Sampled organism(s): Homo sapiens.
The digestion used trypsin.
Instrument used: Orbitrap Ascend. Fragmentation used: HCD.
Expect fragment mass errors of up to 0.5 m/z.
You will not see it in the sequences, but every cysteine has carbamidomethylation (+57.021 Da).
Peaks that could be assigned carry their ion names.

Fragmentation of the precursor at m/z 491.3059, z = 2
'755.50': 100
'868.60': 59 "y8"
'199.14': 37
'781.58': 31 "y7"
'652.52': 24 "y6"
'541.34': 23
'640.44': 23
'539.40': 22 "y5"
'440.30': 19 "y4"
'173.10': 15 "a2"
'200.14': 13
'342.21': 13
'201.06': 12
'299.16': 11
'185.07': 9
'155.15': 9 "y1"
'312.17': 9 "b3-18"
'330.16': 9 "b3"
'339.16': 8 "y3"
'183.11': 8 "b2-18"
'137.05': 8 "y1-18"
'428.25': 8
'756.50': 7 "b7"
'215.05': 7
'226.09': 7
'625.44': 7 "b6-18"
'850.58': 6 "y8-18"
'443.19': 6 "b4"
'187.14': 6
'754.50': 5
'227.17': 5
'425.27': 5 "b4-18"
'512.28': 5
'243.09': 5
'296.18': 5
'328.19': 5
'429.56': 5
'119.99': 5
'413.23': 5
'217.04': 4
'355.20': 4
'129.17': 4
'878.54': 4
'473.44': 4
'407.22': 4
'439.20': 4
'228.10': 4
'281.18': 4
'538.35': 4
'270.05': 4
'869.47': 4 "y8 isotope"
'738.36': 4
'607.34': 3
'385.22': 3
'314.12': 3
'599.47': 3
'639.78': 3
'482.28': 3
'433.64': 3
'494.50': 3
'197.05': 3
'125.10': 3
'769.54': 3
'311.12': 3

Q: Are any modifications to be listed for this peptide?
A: Yes, the following: a heavy SILAC label on K9.

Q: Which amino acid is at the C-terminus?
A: Residue: lysine (K).

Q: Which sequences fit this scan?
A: LSEIVTLAK(+8) - very high

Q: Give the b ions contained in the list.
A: b3, b4 and b7.